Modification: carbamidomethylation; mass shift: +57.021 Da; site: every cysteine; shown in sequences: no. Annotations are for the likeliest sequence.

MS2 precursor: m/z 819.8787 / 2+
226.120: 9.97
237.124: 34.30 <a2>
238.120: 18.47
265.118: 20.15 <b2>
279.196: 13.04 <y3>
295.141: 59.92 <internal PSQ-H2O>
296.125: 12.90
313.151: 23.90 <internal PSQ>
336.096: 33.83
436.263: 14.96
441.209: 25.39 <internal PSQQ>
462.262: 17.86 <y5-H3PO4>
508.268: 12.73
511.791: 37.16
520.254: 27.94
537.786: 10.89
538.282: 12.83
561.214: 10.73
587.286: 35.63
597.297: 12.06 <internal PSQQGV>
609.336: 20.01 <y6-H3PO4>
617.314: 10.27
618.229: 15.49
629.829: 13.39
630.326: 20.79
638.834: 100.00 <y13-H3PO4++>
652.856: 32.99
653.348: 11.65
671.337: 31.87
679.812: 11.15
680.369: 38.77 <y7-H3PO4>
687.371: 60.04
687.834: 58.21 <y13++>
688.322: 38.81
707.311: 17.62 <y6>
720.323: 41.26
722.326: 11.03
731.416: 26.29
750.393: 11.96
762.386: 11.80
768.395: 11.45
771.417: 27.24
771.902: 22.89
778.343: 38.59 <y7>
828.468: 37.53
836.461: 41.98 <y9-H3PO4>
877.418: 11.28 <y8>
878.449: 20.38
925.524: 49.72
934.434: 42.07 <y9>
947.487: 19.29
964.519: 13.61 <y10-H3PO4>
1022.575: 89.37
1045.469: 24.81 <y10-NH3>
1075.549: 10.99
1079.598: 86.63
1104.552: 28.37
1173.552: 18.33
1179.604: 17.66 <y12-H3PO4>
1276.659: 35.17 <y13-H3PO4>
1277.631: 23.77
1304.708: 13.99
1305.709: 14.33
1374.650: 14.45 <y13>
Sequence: YTPSQQGVAFNS(+79.97)GAK(+4.03)
Est. probability: 99%
Calculated mass: 1637.7389 Da
Precursor error: +2.4 ppm
Explained intensity: 39%
Bond coverage: 6 of 14
From protein: SNW domain-containing protein 1 (SNW1, Q13573)
Taxon: Homo sapiens
Order not shown by the fragments: Y1-T2, P3-Q6, F10-S12, G13-K15

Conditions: Sample origin: Homo sapiens. The sample: strain: Jurkat (CD22BBz CAR clone) co-incubated with NALM6; material: cells; time: 15 min co-incubation; extract: phosphopeptides (TiO2 and Fe-NTA enrichment); fraction: high pH fraction 11. Digestion of the proteins employed trypsin. MS2 spectra: HCD, acquired on Q Exactive HF-X.